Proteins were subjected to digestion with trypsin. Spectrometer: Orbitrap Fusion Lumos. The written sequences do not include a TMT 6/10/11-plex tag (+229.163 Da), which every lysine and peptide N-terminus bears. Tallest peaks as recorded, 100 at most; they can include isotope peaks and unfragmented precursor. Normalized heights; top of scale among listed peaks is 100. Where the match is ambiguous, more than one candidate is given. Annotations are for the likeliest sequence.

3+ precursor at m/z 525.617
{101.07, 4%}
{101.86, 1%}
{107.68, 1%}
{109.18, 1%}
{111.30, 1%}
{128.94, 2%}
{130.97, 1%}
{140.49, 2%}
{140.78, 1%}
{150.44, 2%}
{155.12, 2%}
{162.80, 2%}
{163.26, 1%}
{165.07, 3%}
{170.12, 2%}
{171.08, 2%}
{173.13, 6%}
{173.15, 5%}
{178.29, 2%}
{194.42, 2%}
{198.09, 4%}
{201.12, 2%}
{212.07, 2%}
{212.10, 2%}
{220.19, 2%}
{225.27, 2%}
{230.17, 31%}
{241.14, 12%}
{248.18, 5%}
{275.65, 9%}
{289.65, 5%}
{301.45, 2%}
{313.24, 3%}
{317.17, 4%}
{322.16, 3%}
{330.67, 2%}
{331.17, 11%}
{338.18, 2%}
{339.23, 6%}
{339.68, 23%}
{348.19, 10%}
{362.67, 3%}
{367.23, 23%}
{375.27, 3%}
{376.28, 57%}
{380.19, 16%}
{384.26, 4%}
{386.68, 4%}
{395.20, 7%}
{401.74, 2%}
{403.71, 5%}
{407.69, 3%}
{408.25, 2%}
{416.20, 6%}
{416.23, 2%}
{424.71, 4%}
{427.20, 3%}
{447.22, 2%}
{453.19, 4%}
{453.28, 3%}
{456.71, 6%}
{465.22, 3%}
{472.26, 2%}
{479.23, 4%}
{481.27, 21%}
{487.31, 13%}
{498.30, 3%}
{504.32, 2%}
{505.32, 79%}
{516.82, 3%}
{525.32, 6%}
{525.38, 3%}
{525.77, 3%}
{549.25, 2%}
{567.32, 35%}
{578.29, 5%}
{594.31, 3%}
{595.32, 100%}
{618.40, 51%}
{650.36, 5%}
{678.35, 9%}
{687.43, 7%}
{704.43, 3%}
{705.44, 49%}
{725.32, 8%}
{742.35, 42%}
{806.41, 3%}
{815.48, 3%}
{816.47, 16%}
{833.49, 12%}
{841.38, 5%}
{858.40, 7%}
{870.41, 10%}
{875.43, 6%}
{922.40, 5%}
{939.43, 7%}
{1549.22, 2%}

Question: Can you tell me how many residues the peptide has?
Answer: 9 residues long.

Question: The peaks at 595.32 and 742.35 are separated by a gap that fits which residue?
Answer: The residue mass of methionine (M) with oxidation is 147.04, which matches the gap of 147.03.

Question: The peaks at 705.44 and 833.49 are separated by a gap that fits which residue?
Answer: The difference is 128.05, which corresponds to glutamine (Q), residue mass 128.06.

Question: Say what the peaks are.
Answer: 101.07 = Q immonium, 173.13 = internal SL-28, 201.12 = internal SL, 230.17 = intact tag, 241.14 = b2(2+), 289.65 = b3-17(2+), 339.23 = a1, 362.67 = b4-18(2+), 367.23 = b1, 376.28 = y1, 408.25 = y5-18(2+), 427.20 = b5-17(2+), 453.28 = a2, 479.23 = b6(2+), 481.27 = b2, 487.31 = y2-18, 505.32 = y2, 567.32 = a3, 578.29 = b3-17, 595.32 = b3, 618.40 = y3, 678.35 = b4-64, 687.43 = y4-18, 705.44 = y4, 725.32 = b4-17, 742.35 = b4, 806.41 = b5-64, 815.48 = y5-18, 816.47 = y5-17, 833.49 = y5, 870.41 = b5, 939.43 = b6-18

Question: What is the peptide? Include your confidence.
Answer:
#1 HNNM[+15.9949]QSLEK, 99%

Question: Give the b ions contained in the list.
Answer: b1, b2, b3, b4, b5 and b6.